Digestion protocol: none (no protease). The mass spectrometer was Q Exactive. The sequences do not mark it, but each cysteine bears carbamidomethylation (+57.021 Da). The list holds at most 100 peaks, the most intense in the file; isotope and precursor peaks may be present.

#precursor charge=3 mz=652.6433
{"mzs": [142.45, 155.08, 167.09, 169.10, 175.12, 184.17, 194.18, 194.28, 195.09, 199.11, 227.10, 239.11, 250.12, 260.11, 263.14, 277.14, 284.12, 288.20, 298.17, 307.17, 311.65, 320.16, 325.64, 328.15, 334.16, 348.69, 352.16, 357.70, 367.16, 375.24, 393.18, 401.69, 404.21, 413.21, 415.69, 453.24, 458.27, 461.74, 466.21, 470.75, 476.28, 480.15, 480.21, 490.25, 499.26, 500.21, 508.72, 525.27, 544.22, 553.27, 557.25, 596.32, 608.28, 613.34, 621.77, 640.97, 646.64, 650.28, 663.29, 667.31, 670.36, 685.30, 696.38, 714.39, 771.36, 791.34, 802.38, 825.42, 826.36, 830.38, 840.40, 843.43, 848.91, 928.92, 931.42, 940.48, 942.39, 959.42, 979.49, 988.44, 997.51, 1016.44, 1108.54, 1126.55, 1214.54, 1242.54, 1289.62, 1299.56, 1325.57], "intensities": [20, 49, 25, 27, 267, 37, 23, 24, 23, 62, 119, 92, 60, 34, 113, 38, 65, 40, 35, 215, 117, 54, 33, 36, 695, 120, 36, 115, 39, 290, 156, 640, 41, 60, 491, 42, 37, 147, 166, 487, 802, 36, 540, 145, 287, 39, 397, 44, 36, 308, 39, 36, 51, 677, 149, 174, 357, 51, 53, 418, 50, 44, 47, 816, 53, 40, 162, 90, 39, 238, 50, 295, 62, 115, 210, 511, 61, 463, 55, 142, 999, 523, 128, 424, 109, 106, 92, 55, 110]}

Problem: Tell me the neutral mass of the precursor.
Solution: 1954.908 Da, obtained as 3 × (m/z − 1.00728).

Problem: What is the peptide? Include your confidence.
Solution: VCRHNYEGPETHTSLR, very strong, 99%

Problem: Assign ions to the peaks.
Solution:
155.08	internal-GP
175.12	y1
199.11	internal-PE-28
227.10	internal-PE
239.11	internal-TH
260.11	b2
277.14	b4^2
284.12	internal-EGP
288.20	y2
298.17	y5-18^2
307.17	y5^2
325.64	b5-17^2
328.15	internal-PET
334.16	b5^2
348.69	y6-18^2
357.70	y6^2
375.24	y3
413.21	y7-18^2
415.69	b6^2
458.27	y4-18
461.74	y8-18^2
470.75	y8^2
476.28	y4
480.21	b7^2
490.25	y9-18^2
499.26	y9^2
500.21	b8-17^2
508.72	b8^2
525.27	a4
544.22	internal-HNYE
553.27	b4
557.25	b9^2
596.32	y5-17
613.34	y5
621.77	b10^2
646.64	precursor-18^3
650.28	b5-17
663.29	b11-18^2
667.31	b5
696.38	y6-18
714.39	y6
802.38	a6
825.42	y7-18
826.36	b14-17^2
830.38	b6
840.40	y14-17^2
843.43	y7
848.91	y14^2
928.92	y15^2
931.42	a7
940.48	y8
942.39	b7-17
959.42	b7
979.49	y9-18
988.44	a8
997.51	y9
1016.44	b8
1108.54	y10-18
1126.55	y10
1214.54	a10
1242.54	b10
1289.62	y11
1325.57	b11-18

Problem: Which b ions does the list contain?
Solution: b2, b4, b5, b6, b7, b8, b9 and b10.

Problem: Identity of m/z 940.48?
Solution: For m/z 940.48, the assignment is y8: the last 8 residues (PETHTSLR), charge 1+.

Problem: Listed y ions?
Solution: y1, y2, y3, y4, y5, y6, y7, y8, y9, y10, y11, y14 and y15.

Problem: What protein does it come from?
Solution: H-2 class II histocompatibility antigen, A beta chain (H2-Ab1, P14483, Mus musculus), residues 105 to 120 (shared; other genes: 6).